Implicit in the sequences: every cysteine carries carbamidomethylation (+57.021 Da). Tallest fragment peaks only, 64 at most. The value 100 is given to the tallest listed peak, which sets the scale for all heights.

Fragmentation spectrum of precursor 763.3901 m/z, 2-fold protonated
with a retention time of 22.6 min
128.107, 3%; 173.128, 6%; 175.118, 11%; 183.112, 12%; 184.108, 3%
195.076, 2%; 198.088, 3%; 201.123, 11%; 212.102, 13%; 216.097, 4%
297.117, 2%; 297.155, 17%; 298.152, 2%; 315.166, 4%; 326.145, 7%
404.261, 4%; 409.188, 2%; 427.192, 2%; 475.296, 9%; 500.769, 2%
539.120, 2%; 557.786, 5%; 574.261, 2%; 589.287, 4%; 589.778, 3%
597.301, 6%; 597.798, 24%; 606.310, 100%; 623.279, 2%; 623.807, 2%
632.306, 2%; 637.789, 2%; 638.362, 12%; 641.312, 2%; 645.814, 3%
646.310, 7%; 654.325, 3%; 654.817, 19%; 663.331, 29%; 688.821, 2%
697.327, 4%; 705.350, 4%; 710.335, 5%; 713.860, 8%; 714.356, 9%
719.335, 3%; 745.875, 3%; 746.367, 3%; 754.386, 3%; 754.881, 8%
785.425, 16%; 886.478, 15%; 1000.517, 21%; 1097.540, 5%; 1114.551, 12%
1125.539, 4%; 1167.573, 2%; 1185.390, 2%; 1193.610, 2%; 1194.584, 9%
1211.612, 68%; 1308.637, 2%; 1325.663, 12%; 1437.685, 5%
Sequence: VTNPNNTFYATKR
Certainty: 0.99
Modified residues: none; Chemical formula: C67H104N20O21; Share of listed intensity explained: 88%; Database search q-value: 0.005; From protein: Stress-70 protein, mitochondrial (HSPA9, P38646); Species: Homo sapiens; Measured neutral mass: 1524.766 Da; Order not fixed by the main ion series: T11-K12
Peak labels: 175.12 = y1+, 404.26 = y3+, 475.30 = y4+, 638.36 = y5+, 785.43 = y6+, 886.48 = y7+, 1000.52 = y8+, 500.77 = y8++, 1114.55 = y9+, 557.79 = y9++, 1211.61 = y10+, 606.31 = y10++, 1325.66 = y11+, 663.33 = y11++, 713.86 = y12++, 201.12 = b2+, 315.17 = b3+, 1097.54 = y9-NH3+, 1193.61 = y10-H2O+, 1194.58 = y10-NH3+, 597.30 = y10-H2O++, 597.80 = y10-NH3++, 1308.64 = y11-NH3+, 654.33 = y11-H2O++, 654.82 = y11-NH3++, 705.35 = y12-NH3++, 183.11 = b2-H2O+, 297.16 = b3-H2O+, 623.28 = b6-NH3+, 173.13 = a2+, 754.39 = precursor-H2O++, 754.88 = precursor-NH3++, 184.11 = internal-NP-CO, 198.09 = internal-TN-H2O, 212.10 = internal-NP, 216.10 = internal-TN, 326.15 = internal-NPN, 427.19 = internal-TNPN, 574.26 = internal-PNNTF, 714.36 = y12++ 13C

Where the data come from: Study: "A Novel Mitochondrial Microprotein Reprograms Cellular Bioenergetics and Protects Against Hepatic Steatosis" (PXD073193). The origin of the sample is Homo sapiens. Conditions of this sample: extract: immunoprecipitate, in-gel tryptic digest. Proteolysis was carried out with trypsin. Spectra were acquired by HCD fragmentation; the instrument was Orbitrap Exploris 480.